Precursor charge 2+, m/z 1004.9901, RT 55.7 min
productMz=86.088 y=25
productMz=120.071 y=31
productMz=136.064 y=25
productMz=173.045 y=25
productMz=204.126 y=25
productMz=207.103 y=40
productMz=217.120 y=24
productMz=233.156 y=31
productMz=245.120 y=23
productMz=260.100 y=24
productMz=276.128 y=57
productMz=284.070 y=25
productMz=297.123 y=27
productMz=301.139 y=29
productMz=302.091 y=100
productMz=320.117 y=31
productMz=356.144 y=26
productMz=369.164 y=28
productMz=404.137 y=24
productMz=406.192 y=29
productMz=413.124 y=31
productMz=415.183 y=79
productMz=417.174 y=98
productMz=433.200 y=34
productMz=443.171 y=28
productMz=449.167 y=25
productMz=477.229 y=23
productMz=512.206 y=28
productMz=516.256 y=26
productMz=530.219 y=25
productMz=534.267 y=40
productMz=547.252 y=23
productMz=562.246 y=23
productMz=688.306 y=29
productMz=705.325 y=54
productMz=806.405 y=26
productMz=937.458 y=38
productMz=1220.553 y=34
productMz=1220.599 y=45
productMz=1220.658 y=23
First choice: N[Deamidated]GELFQVPFGDVSANDNGK, probability 85%
Cleavages seen: 8 of 18 | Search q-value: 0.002 | Neutral mass: 2007.966 Da | Order taken from the database: N1-E3, Q6-V7, P8-V12, S13-A14, D16-N17, G18-K19
Fragment assignments: 302.09 = b3+, 417.17 = internal PFGD, 415.18 = b4+, 705.33 = y7+, 433.20 = y4+, 1220.55 = y12+, 320.12 = internal FGD, 301.14 = y3-NH3+, 688.31 = y7-NH3+, 204.13 = y2+, 530.22 = y5-NH3+, 562.25 = b5+, 547.25 = y5+

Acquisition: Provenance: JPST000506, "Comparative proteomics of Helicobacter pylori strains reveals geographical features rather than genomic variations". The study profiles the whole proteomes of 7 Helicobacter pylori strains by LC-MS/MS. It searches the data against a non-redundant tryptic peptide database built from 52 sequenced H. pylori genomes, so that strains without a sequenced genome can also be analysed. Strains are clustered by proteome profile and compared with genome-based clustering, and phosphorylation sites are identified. Sample conditions: organism: Helicobacter pylori. The sample was digested using trypsin.